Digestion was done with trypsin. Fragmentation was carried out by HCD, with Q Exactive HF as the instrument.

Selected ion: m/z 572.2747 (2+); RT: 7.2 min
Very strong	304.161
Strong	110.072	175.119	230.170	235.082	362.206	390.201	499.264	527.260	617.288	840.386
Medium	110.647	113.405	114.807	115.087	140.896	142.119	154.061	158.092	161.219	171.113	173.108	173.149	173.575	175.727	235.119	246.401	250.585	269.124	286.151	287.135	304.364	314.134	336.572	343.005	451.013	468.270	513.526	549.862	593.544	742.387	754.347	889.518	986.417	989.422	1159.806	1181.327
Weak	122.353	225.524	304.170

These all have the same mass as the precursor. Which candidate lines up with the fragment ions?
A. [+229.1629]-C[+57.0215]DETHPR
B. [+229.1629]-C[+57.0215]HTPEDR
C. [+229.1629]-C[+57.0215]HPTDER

C, which is [+229.1629]-C[+57.0215]HPTDER. The number of matched b and y ions is 3 for A, 5 for B and 7 for C.

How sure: 0.90
Assigned peaks: [(110.072, "imm(H)"), (158.092, "y1-NH3"), (175.119, "y1"), (230.170, "cleaved tag"), (235.119, "internal HP"), (286.151, "y2-H2O"), (287.135, "y2-NH3"), (304.161, "y2"), (314.134, "internal PTD"), (362.206, "a1"), (390.201, "b1"), (499.264, "a2"), (527.260, "b2"), (617.288, "y5"), (754.347, "y6"), (840.386, "b5")]